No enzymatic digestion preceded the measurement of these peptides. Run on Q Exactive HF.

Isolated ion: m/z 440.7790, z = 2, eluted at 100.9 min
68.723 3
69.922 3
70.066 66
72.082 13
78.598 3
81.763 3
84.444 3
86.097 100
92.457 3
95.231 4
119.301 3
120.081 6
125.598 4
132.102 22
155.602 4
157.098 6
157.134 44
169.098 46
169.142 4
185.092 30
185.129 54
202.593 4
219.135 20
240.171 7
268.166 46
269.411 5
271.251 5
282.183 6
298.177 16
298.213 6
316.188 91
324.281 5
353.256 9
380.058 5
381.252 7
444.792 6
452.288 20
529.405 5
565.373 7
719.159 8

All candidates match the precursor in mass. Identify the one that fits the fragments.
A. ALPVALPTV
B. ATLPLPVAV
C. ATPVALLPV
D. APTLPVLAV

Choice A, ALPVALPTV. Matched b and y fragment ions: 7 for A, 0 for B, 0 for C and 1 for D.

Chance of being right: 98%
Peak labels:
70.066 imm. P
72.082 imm. V
86.097 imm. L/I
157.134 a2
185.129 b2
219.135 y2
268.166 internal PVA
282.183 b3
298.177 y3-H2O
316.188 y3
353.256 a4
381.252 b4
452.288 b5
565.373 b6